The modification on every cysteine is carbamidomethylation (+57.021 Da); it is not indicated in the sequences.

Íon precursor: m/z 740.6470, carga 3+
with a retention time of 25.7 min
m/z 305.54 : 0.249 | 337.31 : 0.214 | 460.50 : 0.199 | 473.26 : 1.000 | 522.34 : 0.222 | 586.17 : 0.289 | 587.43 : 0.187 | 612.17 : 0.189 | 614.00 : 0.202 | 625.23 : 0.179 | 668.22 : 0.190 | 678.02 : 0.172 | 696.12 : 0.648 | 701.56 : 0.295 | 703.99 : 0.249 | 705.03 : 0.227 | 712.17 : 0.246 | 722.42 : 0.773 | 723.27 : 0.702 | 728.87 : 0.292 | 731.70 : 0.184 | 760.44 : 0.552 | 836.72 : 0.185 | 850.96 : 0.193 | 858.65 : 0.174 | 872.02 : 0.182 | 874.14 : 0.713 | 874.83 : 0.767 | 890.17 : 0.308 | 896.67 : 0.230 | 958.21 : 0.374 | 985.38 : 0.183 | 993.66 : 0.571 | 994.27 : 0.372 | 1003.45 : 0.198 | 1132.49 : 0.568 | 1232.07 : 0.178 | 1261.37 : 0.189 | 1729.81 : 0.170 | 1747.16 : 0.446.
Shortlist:
1. EGNTEEDDLEEEEDLPAASK [90%]
PTMs: none
Calculated monoisotopic mass: 2218.9237 Da
Precursor mass error: -2.1 ppm
Explained intensity: 47%
Backbone bonds with an ion: 10 of 19
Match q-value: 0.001
Taxon: Mus musculus
Order taken from the database: E1-D8, P16-A17, S19-K20
Annotation: 473.26 [y5] | 874.83 [b15(2+)] | 696.12 [b12(2+)] | 993.66 [b18(2+)] | 1132.49 [b10] | 760.44 [b13(2+)] | 958.21 [b17(2+)] | 890.17 [b8] | 701.56 [y7] | 586.17 [y6] | 1003.45 [b9] | 1261.37 [b11] | 836.72 [y15-H2O(2+) or y15-NH3(2+)] | 985.38 [b9-H2O or b18-H2O(2+)] | 1729.81 [b15-H2O]

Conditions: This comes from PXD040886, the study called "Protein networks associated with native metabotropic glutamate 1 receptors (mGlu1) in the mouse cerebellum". The sample analysed here came from Mus musculus. The sample: material: cerebellum; treatment: immunoprecipitation with anti-mGlu1α antibody. Proteolysis: trypsin. MS instrument: LTQ Orbitrap | fragmentation: CID. Fragment masses are of low resolution, good to about 0.5 m/z.